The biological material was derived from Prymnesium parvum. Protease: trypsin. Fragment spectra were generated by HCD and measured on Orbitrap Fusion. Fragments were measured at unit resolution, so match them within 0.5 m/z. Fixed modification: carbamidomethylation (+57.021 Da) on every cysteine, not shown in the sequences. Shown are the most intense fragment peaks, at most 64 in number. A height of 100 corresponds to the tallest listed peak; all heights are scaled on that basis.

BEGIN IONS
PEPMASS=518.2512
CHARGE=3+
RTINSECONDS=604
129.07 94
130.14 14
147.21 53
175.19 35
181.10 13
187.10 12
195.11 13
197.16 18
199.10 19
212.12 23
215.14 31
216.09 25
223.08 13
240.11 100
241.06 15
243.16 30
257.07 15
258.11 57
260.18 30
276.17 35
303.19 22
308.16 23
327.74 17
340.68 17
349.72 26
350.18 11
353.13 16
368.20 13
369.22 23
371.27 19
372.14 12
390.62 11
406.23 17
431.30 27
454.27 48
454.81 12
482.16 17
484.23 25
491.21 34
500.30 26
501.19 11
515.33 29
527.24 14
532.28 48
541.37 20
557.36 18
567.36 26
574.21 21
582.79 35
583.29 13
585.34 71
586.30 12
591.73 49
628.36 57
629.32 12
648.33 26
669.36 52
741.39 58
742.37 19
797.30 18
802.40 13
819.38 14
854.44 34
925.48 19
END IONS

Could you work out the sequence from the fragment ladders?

Precursor record: m/z 518.2512 | charge 3+ | neutral mass 1551.732 Da.

y fragments, read from the C-terminus, starting with one water and one proton (19.018):
y1 175.19: +156.17 = R
y2 303.19: +128.00 = K/Q
y3 431.30: +128.11 = K/Q
y4 532.28: +100.98 = T
y5 669.36: +137.08 = H
y7 925.48: +256.12 = a mass that would fit K/Q + K/Q
Going from the last y ion to the whole peptide (MH+): 627.26 = an unread stretch

b ions, from the N-terminus, starting at a proton (1.007):
b2 258.11: +257.10 = possibly A + W, or C(+57.02) + P, or E + K/Q, or R + T (order not shown)
b3 371.27: +113.16 = L/I
b4 500.30: +129.03 = E
b5 628.36: +128.06 = K/Q

Putting the steps together: [257.10 Da]LE(K/Q)[256.12 Da]HT(K/Q)(K/Q)R. This is not a full sequence. Read L as L or I.

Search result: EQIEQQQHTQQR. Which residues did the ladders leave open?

257.10 = EQ (calculated 257.101)
256.12 = QQ (calculated 256.117)
The peptide's calculated mass is 1551.739 Da.

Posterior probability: 0.99
Annotated peaks: 175.19: y1; 240.11: b2-H2O; 258.11: b2; 303.19: y2; 371.27: b3; 431.30: y3; 500.30: b4; 501.19: b4 isotope; 515.33: y4-NH3; 527.24: y8^2; 532.28: y4; 591.73: y9^2; 628.36: b5; 629.32: b5 isotope; 648.33: y10^2; 669.36: y5; 925.48: y7